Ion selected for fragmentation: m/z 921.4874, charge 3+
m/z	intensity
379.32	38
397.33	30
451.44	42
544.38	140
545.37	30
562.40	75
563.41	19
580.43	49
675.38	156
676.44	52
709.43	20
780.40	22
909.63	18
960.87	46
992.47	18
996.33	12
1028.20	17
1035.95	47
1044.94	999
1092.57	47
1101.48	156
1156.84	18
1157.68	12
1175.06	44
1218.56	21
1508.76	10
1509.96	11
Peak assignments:
397.33,b4-H2O+
451.44,y1+
544.38,b5-H2O+
545.37,b5-H2O+ isotope
580.43,y2+
675.38,b6+
709.43,y3+
780.40,y4+
909.63,y5+
960.87,y14++
1044.94,y16++
1101.48,y17++
1175.06,y18++
1218.56,y19++
Sequence: [Acetyl]-ALTSFLPAPTQLSQDQLEAEEK[TMTpro]
Confidence: 99%
Monoisotopic mass: 2761.4346 Da; Error: +2.1 ppm; Intensity explained: 82%; Bond coverage: 10 of 21; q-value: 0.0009; From protein: SNW domain-containing protein 1 (SNW1, Q13573); Order not fixed by the main ion series: A1-T3, P7-A8, P9-L17

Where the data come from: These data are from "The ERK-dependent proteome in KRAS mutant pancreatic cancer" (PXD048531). The sample derives from Homo sapiens. The sample: material: cultured cells; health: pancreatic ductal adenocarcinoma (KRAS mutant); extract: total peptides (global proteome); multiplexed conditions: SCH772984 1 uM vs vehicle (DMSO), 1 h and 24 h; fraction: 16. The digestion used trypsin. Fragmentation: CID; instrument: Orbitrap Fusion Lumos. Fragments were measured at unit resolution, so match them within 0.5 m/z.